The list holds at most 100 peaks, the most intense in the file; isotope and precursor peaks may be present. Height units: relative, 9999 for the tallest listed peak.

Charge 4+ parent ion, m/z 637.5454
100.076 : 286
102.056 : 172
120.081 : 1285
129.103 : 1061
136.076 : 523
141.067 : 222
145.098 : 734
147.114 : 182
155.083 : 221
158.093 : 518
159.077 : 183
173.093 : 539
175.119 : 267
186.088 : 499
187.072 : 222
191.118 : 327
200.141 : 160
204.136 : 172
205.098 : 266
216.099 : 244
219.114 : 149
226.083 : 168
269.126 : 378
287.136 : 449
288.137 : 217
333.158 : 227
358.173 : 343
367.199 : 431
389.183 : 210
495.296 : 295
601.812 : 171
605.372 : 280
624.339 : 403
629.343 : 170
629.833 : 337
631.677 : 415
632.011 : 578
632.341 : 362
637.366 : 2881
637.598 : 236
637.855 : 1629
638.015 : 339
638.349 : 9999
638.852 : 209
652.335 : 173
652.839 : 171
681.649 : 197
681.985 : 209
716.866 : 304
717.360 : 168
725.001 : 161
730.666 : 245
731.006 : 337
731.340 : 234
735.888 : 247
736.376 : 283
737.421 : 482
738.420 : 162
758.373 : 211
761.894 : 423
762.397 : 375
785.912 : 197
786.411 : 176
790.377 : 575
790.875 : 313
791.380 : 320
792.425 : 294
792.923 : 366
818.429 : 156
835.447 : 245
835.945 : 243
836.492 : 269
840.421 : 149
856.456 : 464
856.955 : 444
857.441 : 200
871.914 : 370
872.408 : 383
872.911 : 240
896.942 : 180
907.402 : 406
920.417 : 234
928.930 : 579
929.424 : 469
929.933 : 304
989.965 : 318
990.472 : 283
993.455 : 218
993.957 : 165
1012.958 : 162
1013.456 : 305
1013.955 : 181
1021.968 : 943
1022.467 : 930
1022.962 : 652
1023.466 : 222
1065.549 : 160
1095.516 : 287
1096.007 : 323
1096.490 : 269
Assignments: 102.056 is imm E, 120.081 is imm F, 129.103 is y1-H2O, 136.076 is imm Y, 145.098 is a2, 147.114 is y1, 155.083 is b2-H2O, 158.093 is int NA-CO, 159.077 is int GE-CO, 173.093 is b2, 186.088 is int NA, 187.072 is int GE, 191.118 is int AF-CO, 204.136 is y2, 205.098 is int FG, 216.099 is int TN, 219.114 is int AF, 269.126 is b3-H2O, 287.136 is b3, 333.158 is int NAF, 358.173 is b4, 367.199 is y3, 495.296 is y4, 601.812 is y10^2, 624.339 is y5, 652.335 is y11^2, 652.839 is y11^2 iso1, 681.649 is y17^3, 681.985 is y17^3 iso1, 716.866 is y12^2, 730.666 is y18^3, 731.006 is y18^3 iso1, 731.340 is y18^3 iso2, 737.421 is y6, 738.420 is y6 iso1, 790.377 is y13^2, 790.875 is y13^2 iso1, 791.380 is y13^2 iso2, 836.492 is y7, 871.914 is y14^2, 872.408 is y14^2 iso1, 872.911 is y14^2 iso2, 920.417 is y15-NH3^2, 928.930 is y15^2, 929.424 is y15^2 iso1, 929.933 is y15^2 iso2, 989.965 is y17-CH4SO^2, 990.472 is y17-CH4SO^2 iso1, 993.455 is y16^2, 993.957 is y16^2 iso1, 1012.958 is y17-H2O^2, 1013.456 is y17-NH3^2, 1013.955 is y17-NH3^2 iso1, 1021.968 is y17^2, 1022.467 is y17^2 iso1, 1022.962 is y17^2 iso2, 1023.466 is y17^2 iso3, 1065.549 is y9, 1095.516 is y18^2
Putative peptide: ATNAFGENYM(+15.99)ETHNDVLEKYGK
Certainty: 99%
Modifications: oxidation on M10 | Calculated monoisotopic mass: 2546.1384 Da | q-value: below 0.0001 | From protein: Adenylyl-sulfate reductase (DEACI_0465, A0A8S0XAH9) | Species: Acididesulfobacillus acetoxydans | Precursor neutral mass: 2546.152 Da | Residues whose order the peaks leave open: A1-T2, N14-D15

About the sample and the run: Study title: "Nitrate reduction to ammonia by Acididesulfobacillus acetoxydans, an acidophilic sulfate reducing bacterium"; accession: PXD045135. organism=Acididesulfobacillus acetoxydans. Protein digestion was performed with trypsin. For these measurements the instrument was Orbitrap Exploris 480 and fragmentation was done by HCD.